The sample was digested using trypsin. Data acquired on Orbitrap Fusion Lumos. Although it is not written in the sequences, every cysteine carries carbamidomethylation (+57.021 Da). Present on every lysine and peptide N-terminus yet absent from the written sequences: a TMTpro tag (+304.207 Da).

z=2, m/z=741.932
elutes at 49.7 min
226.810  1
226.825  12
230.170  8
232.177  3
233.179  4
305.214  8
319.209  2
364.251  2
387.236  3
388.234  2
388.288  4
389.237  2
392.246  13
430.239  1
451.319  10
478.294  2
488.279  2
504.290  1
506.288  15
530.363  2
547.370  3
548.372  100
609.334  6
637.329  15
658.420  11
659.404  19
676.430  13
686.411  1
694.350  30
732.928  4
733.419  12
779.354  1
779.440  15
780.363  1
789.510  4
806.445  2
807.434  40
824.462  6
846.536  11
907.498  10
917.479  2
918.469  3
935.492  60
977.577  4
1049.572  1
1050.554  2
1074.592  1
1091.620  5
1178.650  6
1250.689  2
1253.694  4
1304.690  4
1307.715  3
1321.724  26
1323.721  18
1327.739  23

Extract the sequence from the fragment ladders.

With m/z 741.932 and charge 2+, the precursor has a neutral mass of 1481.849 Da.

y series, read from the C-terminus, starting from water plus a proton (19.018):
y1 451.319: +432.301 = K(+304.21)
y2 548.372: +97.053 = P
y3 676.430: +128.058 = Q
y4 789.510: +113.080 = L/I
y5 846.536: +57.026 = G
y6 977.577: +131.041 = M
y7 1091.620: +114.043 = N
Taking the last y ion from MH+ leaves 391.24 = S with the terminal +304.21

Beginning at a proton (1.007), read the b ions from the N-terminus:
b1 392.246: +391.239 = S with the terminal +304.21
b2 506.288: +114.042 = N
b3 637.329: +131.041 = M
b4 694.350: +57.021 = G
b5 807.434: +113.084 = L/I
b6 935.492: +128.058 = Q
From the end of the b ladder to the whole peptide (MH+, less water): 529.35 = tentatively K(+304.21) + P, order unknown

The sequence assigned to this spectrum is SNMGIQPK, and its computed mass is 1481.852 Da. The steps do not tell L from I, so the letters chosen there are not shown by the ladders.

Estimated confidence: 99%
Fragment annotation:
y1+	451.319
y2+	548.372
y3+	676.430
y4+	789.510
y5+	846.536
y6+	977.577
y7+	1091.620
b1+	392.246
b2+	506.288
b3+	637.329
b4+	694.350
b5+	807.434
b6+	935.492
y2-H2O+	530.363
y3-H2O+	658.420
y3-NH3+	659.404
y7-NH3+	1074.592
b2-H2O+	488.279
b6-H2O+	917.479
b6-NH3+	918.469
a1+	364.251
a2+	478.294
a3+	609.334
a5+	779.440
a6+	907.498
precursor-H2O++	732.928
precursor-NH3++	733.419
cleaved tag	305.214